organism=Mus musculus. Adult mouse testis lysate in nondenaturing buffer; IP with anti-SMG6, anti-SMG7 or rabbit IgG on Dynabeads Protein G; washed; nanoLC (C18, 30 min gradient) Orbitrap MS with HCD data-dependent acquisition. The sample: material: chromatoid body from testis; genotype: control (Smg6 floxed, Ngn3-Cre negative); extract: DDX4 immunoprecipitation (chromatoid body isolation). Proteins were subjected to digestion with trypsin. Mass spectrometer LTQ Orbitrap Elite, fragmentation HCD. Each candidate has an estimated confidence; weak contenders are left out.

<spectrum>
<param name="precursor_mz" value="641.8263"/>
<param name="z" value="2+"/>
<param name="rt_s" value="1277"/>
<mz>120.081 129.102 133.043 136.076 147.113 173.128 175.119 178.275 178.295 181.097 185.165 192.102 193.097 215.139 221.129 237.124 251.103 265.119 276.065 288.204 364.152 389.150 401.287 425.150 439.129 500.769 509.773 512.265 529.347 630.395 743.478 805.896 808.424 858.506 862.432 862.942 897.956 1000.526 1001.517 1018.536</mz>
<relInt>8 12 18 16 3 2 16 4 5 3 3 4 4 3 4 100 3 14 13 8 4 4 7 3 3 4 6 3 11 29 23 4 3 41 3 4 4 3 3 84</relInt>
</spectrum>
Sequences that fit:
1. TYC[+57.0215]DLTQIIR, very high
Mods: carbamidomethylation on C3
Chemical formula: C55H91N15O18S
Theoretical neutral mass: 1281.6387 Da
Mass error: -0.5 ppm
Backbone bonds with an ion: 8 of 9
From protein: RING finger protein 17 (Rnf17, Q99MV7)
Location: 250-259
Species: Mus musculus
Observed mass: 1281.638 Da
Ions assigned:
- C(cam) immonium, 133.043
- Y immonium, 136.076
- y1, 175.119
- int. LT, 215.139
- a2, 237.124
- b2, 265.119
- int. C[+57.0215]D, 276.065
- y2, 288.204
- int. C[+57.0215]DL, 389.150
- y3, 401.287
- b3, 425.150
- int. YC[+57.0215]D, 439.129
- y8-H2O²⁺, 500.769
- y8²⁺, 509.773
- y4, 529.347
- y5, 630.395
- y6, 743.478
- y7, 858.506
- y8-H2O, 1000.526
- y8-NH3, 1001.517
- y8, 1018.536